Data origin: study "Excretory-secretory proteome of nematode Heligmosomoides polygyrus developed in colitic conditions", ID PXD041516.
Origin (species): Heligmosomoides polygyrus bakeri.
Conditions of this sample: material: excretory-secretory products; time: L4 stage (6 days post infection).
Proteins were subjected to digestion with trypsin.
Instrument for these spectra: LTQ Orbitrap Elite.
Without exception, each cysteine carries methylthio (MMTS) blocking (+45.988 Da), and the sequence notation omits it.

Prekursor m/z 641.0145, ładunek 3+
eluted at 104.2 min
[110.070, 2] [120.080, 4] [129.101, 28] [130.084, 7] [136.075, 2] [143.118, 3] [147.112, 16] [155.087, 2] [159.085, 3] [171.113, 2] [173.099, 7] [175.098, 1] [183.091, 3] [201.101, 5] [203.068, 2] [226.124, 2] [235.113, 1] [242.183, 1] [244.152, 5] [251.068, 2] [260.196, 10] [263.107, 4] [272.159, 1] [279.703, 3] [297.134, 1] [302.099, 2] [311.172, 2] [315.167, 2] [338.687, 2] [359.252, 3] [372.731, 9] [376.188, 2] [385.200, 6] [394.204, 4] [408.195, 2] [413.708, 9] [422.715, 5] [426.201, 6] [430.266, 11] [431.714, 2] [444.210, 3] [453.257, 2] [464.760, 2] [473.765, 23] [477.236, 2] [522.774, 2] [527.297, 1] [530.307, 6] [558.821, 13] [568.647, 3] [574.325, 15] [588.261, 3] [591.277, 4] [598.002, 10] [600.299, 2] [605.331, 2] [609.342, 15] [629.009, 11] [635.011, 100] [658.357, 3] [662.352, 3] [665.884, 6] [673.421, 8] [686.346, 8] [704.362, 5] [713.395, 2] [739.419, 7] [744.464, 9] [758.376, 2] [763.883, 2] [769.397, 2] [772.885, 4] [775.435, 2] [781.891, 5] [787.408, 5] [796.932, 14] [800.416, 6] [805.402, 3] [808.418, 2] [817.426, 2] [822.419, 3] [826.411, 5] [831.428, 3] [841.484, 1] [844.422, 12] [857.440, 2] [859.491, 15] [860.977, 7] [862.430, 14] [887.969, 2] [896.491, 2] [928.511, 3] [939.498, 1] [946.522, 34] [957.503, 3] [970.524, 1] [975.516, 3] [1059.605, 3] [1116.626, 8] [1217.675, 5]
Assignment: EAKDFLTGLSDADKAVLK
Estimated confidence: 0.99
PTMs: none; Monoisotopic mass: 1920.0204 Da; Precursor mass error: +0.7 ppm; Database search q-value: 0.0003; Protein match: Fatty-acid and retinol-binding protein 1 (HPBE_LOCUS23575, A0A183GLK6); Protein's organism: Heligmosomoides polygyrus; Measured neutral mass: 1920.022 Da
Interpreted peaks:
mz,ion
635.01,parent-H2O^3
946.52,y9
129.10,y1-H2O
473.77,y9^2
147.11,y1
859.49,y8
609.34,y12^2
574.33,y16^3
796.93,y15^2
862.43,b8
558.82,y11^2
844.42,b8-H2O
598.00,y17^3
260.20,y2
744.46,y7
372.73,y7^2
686.35,b6-H2O
1116.63,y11
673.42,y6
860.98,y16^2
739.42,y14^2
530.31,y10^2
426.20,b4-H2O
665.88,y13^2
704.36,b6
781.89,b15^2
422.72,b8-H2O^2
787.41,b7-H2O
1217.68,y12
120.08,imm F
591.28,b5
772.89,b15-H2O^2
394.20,b7-H2O^2
831.43,b16^2
805.40,b7
444.21,b4
143.12,int GL-CO
957.50,b9-H2O
1059.61,y10
975.52,b9
279.70,y5^2
822.42,b16-H2O^2
928.51,y9-H2O
522.77,b10-H2O^2
311.17,b3-H2O
376.19,int DFL
302.10,int DAD
171.11,int GL
203.07,int SD
887.97,b17^2
896.49,y17^2
464.76,y9-H2O^2
315.17,int AKD
477.24,int DFLT
841.48,y8-H2O
272.16,int LTG